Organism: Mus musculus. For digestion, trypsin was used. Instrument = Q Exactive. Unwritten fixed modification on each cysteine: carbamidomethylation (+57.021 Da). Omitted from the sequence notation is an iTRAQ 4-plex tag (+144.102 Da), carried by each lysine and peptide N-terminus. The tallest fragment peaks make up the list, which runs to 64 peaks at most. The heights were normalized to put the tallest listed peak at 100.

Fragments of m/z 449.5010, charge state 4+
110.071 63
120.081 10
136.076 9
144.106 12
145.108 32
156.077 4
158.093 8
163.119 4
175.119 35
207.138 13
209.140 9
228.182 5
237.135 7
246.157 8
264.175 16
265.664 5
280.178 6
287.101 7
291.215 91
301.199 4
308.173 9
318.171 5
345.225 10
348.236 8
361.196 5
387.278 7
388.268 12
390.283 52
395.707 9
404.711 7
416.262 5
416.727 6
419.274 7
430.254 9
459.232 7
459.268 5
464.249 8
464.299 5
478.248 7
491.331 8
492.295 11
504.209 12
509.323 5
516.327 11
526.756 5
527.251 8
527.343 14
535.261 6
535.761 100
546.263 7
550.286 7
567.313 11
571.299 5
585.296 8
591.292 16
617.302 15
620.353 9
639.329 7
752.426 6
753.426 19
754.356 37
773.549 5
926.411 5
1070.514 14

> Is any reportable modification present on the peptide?
No, none.

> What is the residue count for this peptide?
A total of 13 residues.

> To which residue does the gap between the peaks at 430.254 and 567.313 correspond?
The gap comes to 137.059. The residue that fits is histidine (H), residue mass 137.059.

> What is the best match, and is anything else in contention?
- ERHPGSFDVVHVK	99%

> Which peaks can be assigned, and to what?
535.761 b8(2+) | 291.215 y1 | 110.071 imm. H | 390.283 y2 | 145.108 tag ion | 264.175 y3(2+) | 527.343 y3 | 1070.514 b8 | 504.209 PGSFD internal | 567.313 b3 | 120.081 imm. F | 430.254 b2 | 395.707 b6-H2O(2+) | 209.140 VH-CO internal | 527.251 b8-NH3(2+) | 246.157 a1 | 585.296 b9(2+) | 478.248 b7(2+) | 237.135 VH internal | 404.711 b6(2+) | 550.286 b3-NH3 | 752.426 y12-H2O(2+) | 361.196 b5(2+) | 526.756 b8-H2O(2+)

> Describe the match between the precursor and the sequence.
Theoretical m/z 449.5018; mass error -1.7 ppm.

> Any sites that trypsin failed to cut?
1: after R2.